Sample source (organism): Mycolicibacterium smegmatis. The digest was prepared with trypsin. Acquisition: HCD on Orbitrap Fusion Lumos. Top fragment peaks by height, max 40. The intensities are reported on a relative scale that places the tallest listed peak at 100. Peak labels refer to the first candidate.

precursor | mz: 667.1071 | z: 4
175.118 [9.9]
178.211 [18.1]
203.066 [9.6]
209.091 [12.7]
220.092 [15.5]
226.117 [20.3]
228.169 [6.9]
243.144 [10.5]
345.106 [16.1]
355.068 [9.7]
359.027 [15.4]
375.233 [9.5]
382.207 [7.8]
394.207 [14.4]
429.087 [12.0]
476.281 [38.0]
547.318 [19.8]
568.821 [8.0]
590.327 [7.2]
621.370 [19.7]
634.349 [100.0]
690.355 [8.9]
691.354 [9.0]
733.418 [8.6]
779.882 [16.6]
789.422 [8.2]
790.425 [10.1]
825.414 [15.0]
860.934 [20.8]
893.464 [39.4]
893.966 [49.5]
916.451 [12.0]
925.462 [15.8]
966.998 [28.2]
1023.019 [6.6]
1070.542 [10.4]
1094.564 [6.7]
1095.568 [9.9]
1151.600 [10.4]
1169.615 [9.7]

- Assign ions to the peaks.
  y_1	175.118
y_3	375.233
y_4	476.281
y_5	547.318
y_6	634.349
y_7	733.418
y_11	1151.600
y_15²⁺	825.414
y_16²⁺	860.934
y_19²⁺	1023.019
b_2	228.169
b_7	621.370
b_18²⁺	893.464
b_19²⁺	966.998
b_22²⁺	1095.568
y_17-NH3²⁺	916.451
int PGA	226.117
int PGAPA	394.207
b_18²⁺ M+1	893.966

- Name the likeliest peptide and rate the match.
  {"VKPGAPAPVQAFVDHGVDFVSATSLR": "99%"}

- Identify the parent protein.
  KsdD-like steroid dehydrogenase MSMEG_5835 (MSMEG_5835, A0R4H4), residues 371 to 396.

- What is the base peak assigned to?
  Ion: y_6. m/z: 634.349. Corresponds to the last 6 residues (SATSLR), charge 1+.